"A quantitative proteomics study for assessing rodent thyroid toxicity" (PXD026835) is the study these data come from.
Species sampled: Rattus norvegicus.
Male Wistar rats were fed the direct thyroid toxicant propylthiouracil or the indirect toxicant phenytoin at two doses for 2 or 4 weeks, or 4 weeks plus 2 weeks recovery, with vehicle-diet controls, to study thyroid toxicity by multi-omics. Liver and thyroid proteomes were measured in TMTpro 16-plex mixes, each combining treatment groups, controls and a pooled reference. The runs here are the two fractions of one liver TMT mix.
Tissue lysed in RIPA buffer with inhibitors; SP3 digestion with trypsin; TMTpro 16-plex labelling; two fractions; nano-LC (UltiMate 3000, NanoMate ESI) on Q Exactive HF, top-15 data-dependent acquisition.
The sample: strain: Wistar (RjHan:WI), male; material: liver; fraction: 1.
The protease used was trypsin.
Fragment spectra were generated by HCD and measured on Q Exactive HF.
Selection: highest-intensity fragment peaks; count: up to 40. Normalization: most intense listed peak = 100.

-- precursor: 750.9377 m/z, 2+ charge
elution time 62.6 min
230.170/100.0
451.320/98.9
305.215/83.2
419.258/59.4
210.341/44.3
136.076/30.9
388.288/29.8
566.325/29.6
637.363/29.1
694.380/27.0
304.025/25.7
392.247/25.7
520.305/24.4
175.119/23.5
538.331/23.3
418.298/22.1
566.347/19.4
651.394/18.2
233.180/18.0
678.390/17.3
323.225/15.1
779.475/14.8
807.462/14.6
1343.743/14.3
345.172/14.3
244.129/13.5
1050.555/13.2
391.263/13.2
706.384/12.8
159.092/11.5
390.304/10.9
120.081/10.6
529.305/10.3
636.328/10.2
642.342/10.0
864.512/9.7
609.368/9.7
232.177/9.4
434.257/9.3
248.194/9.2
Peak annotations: y(1) = 451.320, cleaved tag = 305.215, b(1) = 419.258, b(2) = 566.325, b(3) = 637.363, b(4) = 694.380, a(2) = 538.331, y(2) = 566.347, a(5) = 779.475, b(5) = 807.462, b(7) = 1050.555, a(1) = 391.263, immonium F = 120.081, y(5) = 864.512, a(3) = 609.368
Peptide candidates:
1) (+304.21)-NFAGLQDK(+304.21)	confident, 99%
Formula: C55[13C]14H111N13[15N]4O19; Monoisotopic mass: 1499.8593 Da; Error: +1.0 ppm; Matched intensity: 46%; Bond coverage: 7 of 7; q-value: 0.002; Protein match: Catechol O-methyltransferase (Comt, P22734); Position in protein: 147-154; Organism: Rattus norvegicus; Measured neutral mass: 1499.861 Da